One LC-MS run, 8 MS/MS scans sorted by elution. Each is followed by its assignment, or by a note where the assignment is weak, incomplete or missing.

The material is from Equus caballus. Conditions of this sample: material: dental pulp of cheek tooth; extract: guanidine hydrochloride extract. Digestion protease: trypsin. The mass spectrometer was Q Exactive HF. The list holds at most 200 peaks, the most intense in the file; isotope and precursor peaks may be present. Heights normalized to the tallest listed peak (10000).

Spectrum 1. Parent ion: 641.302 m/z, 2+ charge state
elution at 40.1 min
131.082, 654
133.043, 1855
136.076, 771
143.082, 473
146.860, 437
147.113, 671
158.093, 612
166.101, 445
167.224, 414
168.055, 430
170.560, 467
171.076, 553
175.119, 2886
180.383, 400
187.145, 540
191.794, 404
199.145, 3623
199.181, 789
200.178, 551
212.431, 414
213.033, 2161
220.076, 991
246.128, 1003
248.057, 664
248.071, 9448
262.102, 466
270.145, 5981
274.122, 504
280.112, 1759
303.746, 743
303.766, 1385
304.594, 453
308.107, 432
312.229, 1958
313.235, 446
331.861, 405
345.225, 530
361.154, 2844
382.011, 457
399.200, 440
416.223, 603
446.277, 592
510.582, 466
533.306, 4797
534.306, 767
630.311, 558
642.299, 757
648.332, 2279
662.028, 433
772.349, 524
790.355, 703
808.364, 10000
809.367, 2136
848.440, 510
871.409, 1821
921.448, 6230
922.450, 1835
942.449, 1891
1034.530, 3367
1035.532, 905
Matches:
1. SC(cam)LIC(cam)DSTGLR (confident, 99%)
Molecular formula: C50H88N16O19S2
Share of listed intensity explained: 59%
Cleavages seen: 8 of 10
Species: Equus caballus
Measured neutral mass: 1280.589 Da
Peptide ends: one end was not made by the enzyme
Interpreted peaks:
- 808.364: y(7)
- 248.071: b(2)
- 921.448: y(8)
- 533.306: y(5)
- 1034.530: y(9)
- 175.119: y(1)
- 361.154: b(3)
- 648.332: y(6)
- 809.367: y(7) isotope
- 133.043: imm C(cam)
- 922.450: y(8) isotope
- 246.128: internal-C(cam)L-CO
- 220.076: a(2)
- 1035.532: y(9) isotope
- 534.306: y(5) isotope
- 790.355: y(7)-H2O
- 158.093: y(1)-NH3
- 446.277: y(4)
- 345.225: y(3)
- 274.122: internal-C(cam)L

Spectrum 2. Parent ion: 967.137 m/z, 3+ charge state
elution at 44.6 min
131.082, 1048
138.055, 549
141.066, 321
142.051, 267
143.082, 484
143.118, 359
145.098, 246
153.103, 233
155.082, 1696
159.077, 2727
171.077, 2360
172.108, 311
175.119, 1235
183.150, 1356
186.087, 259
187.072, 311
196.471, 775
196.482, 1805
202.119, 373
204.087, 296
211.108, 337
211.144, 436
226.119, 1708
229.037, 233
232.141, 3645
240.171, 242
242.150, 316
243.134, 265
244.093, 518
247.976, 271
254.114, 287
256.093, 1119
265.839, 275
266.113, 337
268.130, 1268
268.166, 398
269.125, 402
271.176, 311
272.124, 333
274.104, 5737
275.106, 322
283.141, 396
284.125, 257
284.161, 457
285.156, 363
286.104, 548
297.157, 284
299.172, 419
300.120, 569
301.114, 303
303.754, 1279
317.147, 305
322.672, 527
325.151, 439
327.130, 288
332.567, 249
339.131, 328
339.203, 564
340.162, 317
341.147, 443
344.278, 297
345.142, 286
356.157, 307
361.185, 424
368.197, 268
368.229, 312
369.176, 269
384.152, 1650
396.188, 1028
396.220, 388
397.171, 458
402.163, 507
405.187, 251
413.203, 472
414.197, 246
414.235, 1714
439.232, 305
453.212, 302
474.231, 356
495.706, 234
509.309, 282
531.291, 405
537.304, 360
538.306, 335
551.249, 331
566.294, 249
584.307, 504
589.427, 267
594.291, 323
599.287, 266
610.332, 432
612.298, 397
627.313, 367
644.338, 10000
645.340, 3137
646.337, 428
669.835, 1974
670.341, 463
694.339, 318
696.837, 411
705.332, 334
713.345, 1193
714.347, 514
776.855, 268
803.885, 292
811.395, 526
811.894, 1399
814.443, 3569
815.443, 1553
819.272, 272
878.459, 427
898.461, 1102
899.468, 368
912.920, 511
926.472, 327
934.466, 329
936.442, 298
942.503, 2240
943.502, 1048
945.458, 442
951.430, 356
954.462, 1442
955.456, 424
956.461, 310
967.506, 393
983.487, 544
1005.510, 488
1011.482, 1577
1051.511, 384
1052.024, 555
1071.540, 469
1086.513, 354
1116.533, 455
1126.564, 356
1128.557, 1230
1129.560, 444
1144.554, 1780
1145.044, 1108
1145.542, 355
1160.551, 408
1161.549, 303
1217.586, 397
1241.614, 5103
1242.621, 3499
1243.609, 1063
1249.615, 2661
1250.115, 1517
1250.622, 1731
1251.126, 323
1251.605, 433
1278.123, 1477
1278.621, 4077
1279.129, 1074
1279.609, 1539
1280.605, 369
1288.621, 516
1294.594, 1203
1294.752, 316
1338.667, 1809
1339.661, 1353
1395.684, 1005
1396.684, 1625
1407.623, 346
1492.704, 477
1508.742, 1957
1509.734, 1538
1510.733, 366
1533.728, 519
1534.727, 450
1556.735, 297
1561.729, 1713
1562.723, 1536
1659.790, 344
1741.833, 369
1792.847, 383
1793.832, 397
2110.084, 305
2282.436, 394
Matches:
1. TGDAGPLGERGPP(ox)GP(ox)P(ox)GPP(ox)GEQGLP(ox)GLEGR (leaning, 65%)
2. something else (doubtful, 35%)
Measured neutral mass: 2898.389 Da
Interpreted peaks:
- 644.338: y(6)
- 274.104: b(3)
- 1241.614: y(12)
- 1278.621: b(14)
- 232.141: y(2)
- 814.443: y(8)
- 1242.621: y(12) isotope
- 645.340: y(6) isotope
- 159.077: b(2)
- 1249.615: y(25) 2+
- 171.077: internal-P(ox)G
- 942.503: y(9)
- 669.835: y(13) 2+
- 1508.742: y(15)
- 1338.667: y(13)
- 1144.554: y(23) 2+
- 1250.622: a(14)
- 1561.729: b(17)
- 226.119: internal-AGP
- 155.082: internal-GP
- 384.152: b(5)-H2O
- 1396.684: y(14) isotope
- 1011.482: b(11)
- 815.443: y(8) isotope
- 1509.734: y(15) isotope
- 1562.723: b(17) isotope
- 1250.115: y(25) 2+ isotope
- 1278.123: y(26) 2+
- 954.462: b(10)
- 183.150: internal-PL-CO
- 1339.661: y(13) isotope
- 268.130: internal-GPP(ox)
- 175.119: y(1)
- 1128.557: y(11)
- 256.093: b(3)-H2O
- 131.082: a(2)
- 943.502: y(9) isotope
- 1395.684: y(14)
- 300.120: internal-P(ox)GE
- 339.203: internal-AGPL
- 983.487: a(11)
- 322.672: y(6) 2+
- 811.395: y(16) 2+
- 1533.728: a(17)
- 244.093: internal-GDA
- 402.163: b(5)
- 584.307: a(7)
- 143.082: internal-P(ox)G-CO
- 413.203: internal-P(ox)GLE
- 1071.540: y(10)
- 670.341: y(13) 2+ isotope
- 397.171: internal-P(ox)GP(ox)P(ox)
- 284.161: internal-GLP(ox)
- 1534.727: a(17) isotope
- 1129.560: y(11) isotope
- 341.147: internal-DAGP
- 325.151: internal-GPP(ox)G
- 211.144: internal-PL
- 610.332: internal-PLGERG
- 646.337: y(6) 2nd isotope
- 361.185: y(3)
- 299.172: internal-QGL
- 531.291: y(5)
- 268.166: internal-GPL
- 612.298: b(7)
- 1051.511: y(21) 2+
- 627.313: y(6)-NH3
- 1510.733: y(15) 2nd isotope
- 211.108: internal-PP(ox)
- 551.249: internal-PP(ox)GP(ox)P(ox)G
- 926.472: a(10)
- 594.291: b(7)-H2O
- 275.106: b(3) isotope
- 141.066: b(2)-H2O
- 187.072: internal-DA
- 317.147: a(4)
- 301.114: internal-GDAG
- 936.442: b(10)-H2O
- 327.130: b(4)-H2O
- 345.142: b(4)
- 243.134: internal-LE
- 186.087: internal-QG
- 284.125: internal-P(ox)GP(ox)

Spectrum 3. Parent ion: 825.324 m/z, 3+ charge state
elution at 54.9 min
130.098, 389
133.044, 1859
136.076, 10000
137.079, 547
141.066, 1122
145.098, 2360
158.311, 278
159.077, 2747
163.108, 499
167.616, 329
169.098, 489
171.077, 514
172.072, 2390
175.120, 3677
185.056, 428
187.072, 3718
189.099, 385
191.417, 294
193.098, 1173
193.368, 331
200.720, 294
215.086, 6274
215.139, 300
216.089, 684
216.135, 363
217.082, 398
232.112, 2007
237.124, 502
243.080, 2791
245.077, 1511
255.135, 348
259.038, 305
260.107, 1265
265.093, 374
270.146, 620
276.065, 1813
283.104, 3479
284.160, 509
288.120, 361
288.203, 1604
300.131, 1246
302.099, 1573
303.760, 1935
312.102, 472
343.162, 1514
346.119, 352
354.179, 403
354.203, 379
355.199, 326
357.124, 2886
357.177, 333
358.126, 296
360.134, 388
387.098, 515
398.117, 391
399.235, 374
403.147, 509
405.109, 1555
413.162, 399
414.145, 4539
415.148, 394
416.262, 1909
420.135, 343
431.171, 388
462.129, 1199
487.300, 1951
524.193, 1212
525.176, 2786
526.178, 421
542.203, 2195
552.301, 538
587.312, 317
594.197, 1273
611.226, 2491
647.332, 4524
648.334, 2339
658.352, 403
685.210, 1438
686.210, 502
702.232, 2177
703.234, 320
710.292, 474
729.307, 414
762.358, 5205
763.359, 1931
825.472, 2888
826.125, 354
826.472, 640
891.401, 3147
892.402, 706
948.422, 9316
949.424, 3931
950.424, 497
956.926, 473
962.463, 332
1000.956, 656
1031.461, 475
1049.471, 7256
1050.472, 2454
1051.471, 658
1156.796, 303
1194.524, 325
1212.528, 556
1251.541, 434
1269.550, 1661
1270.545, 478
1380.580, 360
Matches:
1. C(pyrocam)VNGQC(cam)VC(cam)DEGYTGEDC(cam)AQLR (leaning, 75%)
2. something else (doubtful, 25%)
Measured neutral mass: 2472.950 Da
Interpreted peaks:
- 136.076: imm Y
- 948.422: y(8)
- 1049.471: y(9)
- 215.086: a(2)
- 762.358: y(6)
- 414.145: b(4)
- 647.332: y(5)
- 949.424: y(8) isotope
- 187.072: internal-EG
- 175.120: y(1)
- 891.401: y(7)
- 357.124: b(3)
- 243.080: b(2)
- 525.176: b(5)-NH3
- 159.077: internal-TG
- 1050.472: y(9) isotope
- 172.072: internal-NG
- 648.334: y(5) isotope
- 542.203: b(5)
- 702.232: b(6)
- 232.112: internal-C(cam)V-CO
- 487.300: y(4)
- 763.359: y(6) isotope
- 416.262: y(3)
- 133.044: imm C(cam)
- 276.065: internal-C(cam)D
- 1269.550: y(11)
- 288.203: y(2)
- 302.099: internal-DEG
- 405.109: internal-C(cam)DE
- 245.077: internal-DE
- 685.210: b(6)-NH3
- 260.107: internal-C(cam)V
- 300.131: internal-NGQ
- 524.193: b(5)-H2O
- 462.129: internal-C(cam)DEG
- 141.066: internal-TG-H2O
- 892.402: y(7) isotope
- 216.089: a(2) isotope
- 1051.471: y(9) 2nd isotope
- 1212.528: y(10)
- 137.079: imm Y isotope
- 387.098: internal-C(cam)DE-H2O
- 403.147: internal-TGED
- 686.210: b(6)-NH3 isotope
- 950.424: y(8) 2nd isotope
- 1270.545: y(11) isotope
- 1031.461: y(9)-H2O
- 1251.541: y(11)-H2O
- 526.178: b(5)-NH3 isotope
- 217.082: internal-DE-CO
- 415.148: b(4) isotope
- 360.134: internal-C(cam)AQ
- 399.235: y(3)-NH3
- 288.120: internal-TGE
- 1380.580: y(12)-H2O
- 346.119: internal-GQC(cam)
- 420.135: internal-C(cam)VC(cam)
- 1194.524: y(10)-H2O
- 703.234: b(6) isotope
- 358.126: b(3) isotope

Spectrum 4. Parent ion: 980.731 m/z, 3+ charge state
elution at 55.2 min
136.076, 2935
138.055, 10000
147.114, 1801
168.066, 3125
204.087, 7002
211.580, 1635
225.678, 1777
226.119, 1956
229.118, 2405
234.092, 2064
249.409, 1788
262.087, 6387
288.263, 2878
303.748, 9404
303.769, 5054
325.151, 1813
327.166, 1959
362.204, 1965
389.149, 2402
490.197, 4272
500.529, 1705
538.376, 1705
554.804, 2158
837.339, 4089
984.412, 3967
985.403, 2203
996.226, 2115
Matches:
1. TC(cam)IDVNEC(cam)DLNSNIC(cam)M(ox)FGEC(cam)ENTK isolated at M+1 (fairly confident, 85%)
2. something else (doubtful, 15%)
Molecular formula: C115H183N33O47S5
Share of listed intensity explained: 30%
Cleavages seen: 6 of 23
Species: Equus caballus
Measured neutral mass: 2939.171 Da (M+1 peak)
Interpreted peaks:
- 262.087: b(2)
- 490.197: b(4)
- 837.339: y(7)
- 984.412: y(8)
- 389.149: internal-C(cam)ID
- 234.092: a(2)
- 362.204: y(3)
- 147.114: y(1)

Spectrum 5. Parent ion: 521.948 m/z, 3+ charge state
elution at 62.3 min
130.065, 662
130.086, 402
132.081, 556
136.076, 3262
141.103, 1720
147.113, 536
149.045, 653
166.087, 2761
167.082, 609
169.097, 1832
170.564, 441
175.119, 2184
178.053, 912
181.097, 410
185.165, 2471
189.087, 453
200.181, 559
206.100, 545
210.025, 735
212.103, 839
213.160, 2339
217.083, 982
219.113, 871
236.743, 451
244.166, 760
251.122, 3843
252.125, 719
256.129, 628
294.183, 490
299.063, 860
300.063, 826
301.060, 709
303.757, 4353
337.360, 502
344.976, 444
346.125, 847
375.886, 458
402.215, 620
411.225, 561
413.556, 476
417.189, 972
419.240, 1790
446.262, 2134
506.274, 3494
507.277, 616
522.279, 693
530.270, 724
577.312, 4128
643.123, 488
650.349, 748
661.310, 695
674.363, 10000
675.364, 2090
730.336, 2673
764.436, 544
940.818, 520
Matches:
1. VLFASEEIPASPFR isolated at M+1 (fairly confident, 90%)
Molecular formula: C73H111N17O21
Share of listed intensity explained: 41%
Cleavages seen: 6 of 13
Species: Equus caballus
Measured neutral mass: 1562.822 Da (M+1 peak)
Interpreted peaks:
- 674.363: y(6)
- 577.312: y(5)
- 506.274: y(4)
- 185.165: a(2)
- 213.160: b(2)
- 175.119: y(1)
- 675.364: y(6) isotope
- 419.240: y(3)
- 346.125: internal-SEE
- 256.129: internal-PAS
- 402.215: y(3)-NH3
- 507.277: y(4) isotope
- 411.225: internal-EIPA

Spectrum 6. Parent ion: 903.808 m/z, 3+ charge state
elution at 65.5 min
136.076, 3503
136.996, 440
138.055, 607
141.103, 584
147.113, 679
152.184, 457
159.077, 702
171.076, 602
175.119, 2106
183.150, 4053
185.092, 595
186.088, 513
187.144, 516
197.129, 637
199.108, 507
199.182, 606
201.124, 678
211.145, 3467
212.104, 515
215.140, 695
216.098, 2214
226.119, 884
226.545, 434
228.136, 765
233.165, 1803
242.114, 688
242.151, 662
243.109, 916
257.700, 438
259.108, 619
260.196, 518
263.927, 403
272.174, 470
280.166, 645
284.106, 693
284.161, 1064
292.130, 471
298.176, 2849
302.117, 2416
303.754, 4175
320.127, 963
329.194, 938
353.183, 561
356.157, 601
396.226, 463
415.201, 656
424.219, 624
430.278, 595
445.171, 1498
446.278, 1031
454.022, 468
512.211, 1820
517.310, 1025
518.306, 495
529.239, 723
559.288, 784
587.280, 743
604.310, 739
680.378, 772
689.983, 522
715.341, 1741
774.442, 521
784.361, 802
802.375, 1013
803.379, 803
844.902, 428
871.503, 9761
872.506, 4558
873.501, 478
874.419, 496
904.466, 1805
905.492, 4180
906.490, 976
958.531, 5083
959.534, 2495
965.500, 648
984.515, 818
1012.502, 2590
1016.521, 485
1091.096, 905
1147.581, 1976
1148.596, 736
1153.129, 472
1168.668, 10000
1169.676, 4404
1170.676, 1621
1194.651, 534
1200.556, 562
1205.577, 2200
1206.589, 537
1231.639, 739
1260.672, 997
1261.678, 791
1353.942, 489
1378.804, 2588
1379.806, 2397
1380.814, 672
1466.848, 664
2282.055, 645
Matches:
1. NTNAGAPPGTAYQSPLPLSPGSLSALAR isolated at M+1 (fairly confident, 90%)
Molecular formula: C118H190N34O39
Share of listed intensity explained: 50%
Cleavages seen: 10 of 27
Species: Equus caballus
Measured neutral mass: 2708.402 Da (M+1 peak)
Interpreted peaks:
- 1168.668: y(12)
- 871.503: y(9)
- 958.531: y(10)
- 872.506: y(9) isotope
- 1169.676: y(12) isotope
- 905.492: y(18)-H2O 2+
- 136.076: imm Y
- 298.176: internal-SPL
- 1378.804: y(14)
- 959.534: y(10) isotope
- 1379.806: y(14) isotope
- 216.098: b(2)
- 175.119: y(1)
- 512.211: b(6)-NH3
- 1170.676: y(12) 2nd isotope
- 517.310: y(5)
- 243.109: internal-NAG
- 226.119: internal-GAP
- 587.280: internal-PPGTAY
- 529.239: b(6)
- 242.114: internal-SPG
- 1380.814: y(14) 2nd isotope
- 280.166: internal-SPL-H2O
- 424.219: internal-PPGTA
- 430.278: y(4)
- 353.183: internal-PPGT
- 774.442: y(8)

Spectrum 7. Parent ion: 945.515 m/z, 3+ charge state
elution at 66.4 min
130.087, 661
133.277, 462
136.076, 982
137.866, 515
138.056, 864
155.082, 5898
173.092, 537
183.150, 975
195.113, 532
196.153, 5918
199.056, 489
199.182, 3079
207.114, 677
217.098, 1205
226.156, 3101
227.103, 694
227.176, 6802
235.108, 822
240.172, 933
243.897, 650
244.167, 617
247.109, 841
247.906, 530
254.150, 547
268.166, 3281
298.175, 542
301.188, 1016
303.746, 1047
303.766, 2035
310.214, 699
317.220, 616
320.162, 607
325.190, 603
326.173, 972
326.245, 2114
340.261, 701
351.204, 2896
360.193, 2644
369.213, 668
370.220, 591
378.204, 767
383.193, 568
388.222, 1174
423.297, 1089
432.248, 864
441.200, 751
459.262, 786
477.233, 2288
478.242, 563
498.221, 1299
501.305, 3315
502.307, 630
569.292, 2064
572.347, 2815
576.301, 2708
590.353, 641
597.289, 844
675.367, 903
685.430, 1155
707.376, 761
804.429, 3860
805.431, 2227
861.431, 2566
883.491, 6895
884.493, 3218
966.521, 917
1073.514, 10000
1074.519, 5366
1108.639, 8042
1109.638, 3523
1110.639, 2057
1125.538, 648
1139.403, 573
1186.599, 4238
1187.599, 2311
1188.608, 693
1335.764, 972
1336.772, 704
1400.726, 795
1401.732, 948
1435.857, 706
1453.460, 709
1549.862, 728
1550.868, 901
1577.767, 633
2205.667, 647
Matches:
1. FSVPGLTAEGPEVDVNLPKPAVDISGPK isolated at M+1 (fairly confident, 90%)
Molecular formula: C128H205N31O41
Share of listed intensity explained: 34%
Cleavages seen: 10 of 27
Species: Equus caballus
Measured neutral mass: 2833.523 Da (M+1 peak)
Interpreted peaks:
- 1108.639: y(11)
- 883.491: y(9)
- 1109.638: y(11) isotope
- 501.305: y(5)
- 268.166: internal-PGL
- 884.493: y(9) isotope
- 226.156: y(2)-H2O
- 569.292: internal-PGLTAE
- 1110.639: y(11) 2nd isotope
- 217.098: b(2)-H2O
- 388.222: y(4)
- 301.188: y(3)
- 326.173: internal-PEV
- 1335.764: y(13)
- 966.521: y(19) 2+
- 1550.868: y(15) isotope
- 235.108: b(2)
- 441.200: internal-PEVD
- 1549.862: y(15)
- 1336.772: y(13) isotope
- 207.114: a(2)
- 369.213: internal-PGLT
- 130.087: y(1)-NH3
- 502.307: y(5) isotope
- 244.167: y(2)
- 325.190: internal-NLP
- 383.193: internal-GPEV
- 254.150: internal-VPG

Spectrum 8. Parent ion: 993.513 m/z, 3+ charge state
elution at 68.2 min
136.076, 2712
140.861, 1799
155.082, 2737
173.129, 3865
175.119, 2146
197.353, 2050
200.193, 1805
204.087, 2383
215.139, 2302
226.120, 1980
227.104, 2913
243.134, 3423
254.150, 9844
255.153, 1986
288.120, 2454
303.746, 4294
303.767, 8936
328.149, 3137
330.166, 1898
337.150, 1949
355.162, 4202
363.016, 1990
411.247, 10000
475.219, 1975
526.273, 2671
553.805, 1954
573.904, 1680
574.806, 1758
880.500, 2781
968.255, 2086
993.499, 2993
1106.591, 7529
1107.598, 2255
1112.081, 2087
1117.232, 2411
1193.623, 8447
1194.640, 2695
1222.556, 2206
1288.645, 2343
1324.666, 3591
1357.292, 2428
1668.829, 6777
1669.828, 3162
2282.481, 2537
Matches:
1. ASLEPGAEPETIISSGLMSPEGLAIDHVR isolated at M+2 (fairly confident, 90%)
Molecular formula: C128H210N34O45S
Share of listed intensity explained: 60%
Cleavages seen: 9 of 28
Species: Equus caballus
Measured neutral mass: 2977.517 Da (M+2 peak)
Interpreted peaks:
- 411.247: y(3)
- 254.150: b(3)-H2O
- 1193.623: y(11)
- 1106.591: y(10)
- 1668.829: y(16)
- 355.162: internal-EPGA
- 1324.666: y(12)
- 243.134: internal-LE
- 1669.828: y(16) isotope
- 328.149: internal-PET
- 227.104: internal-EP
- 880.500: y(8)
- 155.082: internal-PG
- 526.273: y(4)
- 1288.645: y(25) 2+
- 215.139: internal-TI
- 1107.598: y(10) isotope
- 175.119: y(1)
- 255.153: b(3)-H2O isotope
- 226.120: internal-PGA
- 553.805: y(10) 2+
- 330.166: internal-SLE